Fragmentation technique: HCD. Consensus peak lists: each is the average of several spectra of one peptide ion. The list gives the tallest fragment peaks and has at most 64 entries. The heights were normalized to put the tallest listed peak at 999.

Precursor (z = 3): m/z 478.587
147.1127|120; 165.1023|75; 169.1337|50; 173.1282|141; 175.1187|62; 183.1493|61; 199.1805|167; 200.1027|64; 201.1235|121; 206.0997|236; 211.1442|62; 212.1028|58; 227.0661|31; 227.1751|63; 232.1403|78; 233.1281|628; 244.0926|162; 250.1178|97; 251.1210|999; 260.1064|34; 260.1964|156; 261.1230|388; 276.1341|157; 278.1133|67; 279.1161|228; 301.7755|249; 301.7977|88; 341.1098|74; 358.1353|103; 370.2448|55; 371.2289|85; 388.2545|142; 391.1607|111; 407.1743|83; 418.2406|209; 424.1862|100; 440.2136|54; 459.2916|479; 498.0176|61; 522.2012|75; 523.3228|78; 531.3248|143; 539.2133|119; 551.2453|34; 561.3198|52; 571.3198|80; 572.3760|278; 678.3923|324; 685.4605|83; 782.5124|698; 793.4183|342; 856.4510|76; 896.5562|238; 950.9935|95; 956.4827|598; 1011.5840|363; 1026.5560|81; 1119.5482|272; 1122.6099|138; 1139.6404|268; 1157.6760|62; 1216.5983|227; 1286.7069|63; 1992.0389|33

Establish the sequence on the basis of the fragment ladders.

The precursor has m/z 478.587 and charge 3+, which gives a neutral mass of 1432.739 Da.

From a start of water plus a proton (19.018), the y ions read from the C-terminal end:
y1 147.1127: +128.0949 = K
y2 260.1964: +113.0837 = L/I
y3 388.2545: +128.0581 = Q
y4 459.2916: +71.0371 = A
y5 572.3760: +113.0844 = L/I
y6 685.4605: +113.0845 = L/I
y7 782.5124: +97.0519 = P
y8 896.5562: +114.0438 = N
y9 1011.5840: +115.0278 = D
y10 1139.6404: +128.0564 = Q
y11 1286.7069: +147.0665 = F
Subtracting the last y ion from MH+: 147.04 = M(+15.99)

It matches M[Oxidation]FQDNPLLAQLK, which is 1432.738 Da by calculation. Caveat: nothing in these steps tells L from I.

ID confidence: 0.99
Ion assignments:
m/z 147.1127: y1
m/z 260.1964: y2
m/z 388.2545: y3
m/z 459.2916: y4
m/z 572.3760: y5
m/z 685.4605: y6
m/z 782.5124: y7
m/z 896.5562: y8
m/z 1011.5840: y9
m/z 1139.6404: y10
m/z 1286.7069: y11
m/z 370.2448: y3-H2O
m/z 371.2289: y3-NH3
m/z 1122.6099: y10-NH3
m/z 561.3198: y10-H2O^2
m/z 358.1353: int(QDN)
m/z 391.1607: int(FQD)
m/z 440.2136: int(DNPL)
m/z 523.3228: int(PLLAQ)